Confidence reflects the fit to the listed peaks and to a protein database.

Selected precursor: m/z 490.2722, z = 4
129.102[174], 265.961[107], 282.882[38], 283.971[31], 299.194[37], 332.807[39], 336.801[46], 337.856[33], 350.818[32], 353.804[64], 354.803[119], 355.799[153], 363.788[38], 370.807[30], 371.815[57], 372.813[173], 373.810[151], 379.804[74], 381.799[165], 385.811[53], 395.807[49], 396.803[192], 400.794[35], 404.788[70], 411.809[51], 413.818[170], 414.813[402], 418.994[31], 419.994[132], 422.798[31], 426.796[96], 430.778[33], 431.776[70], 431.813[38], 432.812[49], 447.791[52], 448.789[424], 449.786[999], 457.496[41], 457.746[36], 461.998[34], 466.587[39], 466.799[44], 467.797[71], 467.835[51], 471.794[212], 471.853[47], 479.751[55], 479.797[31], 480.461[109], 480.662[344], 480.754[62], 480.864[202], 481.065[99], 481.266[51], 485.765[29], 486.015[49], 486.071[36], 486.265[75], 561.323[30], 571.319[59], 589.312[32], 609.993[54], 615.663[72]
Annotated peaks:
561.323	y5
615.663	y16(3+)
461.998	y16(4+)
299.194	b5(2+)
466.587	b12(3+)
571.319	b15(3+)
485.765	p-18(4+)
486.015	p-17(4+)
486.265	p-17(4+)+i
Suggested sequence: LRQKAEADKNDKSVKDL
Confidence: highly likely
Alternatives: none close
PTMs: none
Calculated mass: 1957.0593 Da
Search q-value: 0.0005
Taxon: Homo sapiens
Measured neutral mass: 1957.060 Da
Order taken from the database: R2-A5, E6-K12, S13-K15, D16-L17

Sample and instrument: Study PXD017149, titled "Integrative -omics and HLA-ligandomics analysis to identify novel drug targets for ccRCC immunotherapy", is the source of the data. Sample: Homo sapiens. Experimental condition: material: tumor tissue; clinical group: clear cell renal cell carcinoma; extract: HLA class II peptides (Tü39 and L243 immunoprecipitation). The samples were not digested with a protease. Spectra were recorded on LTQ Orbitrap using HCD fragmentation.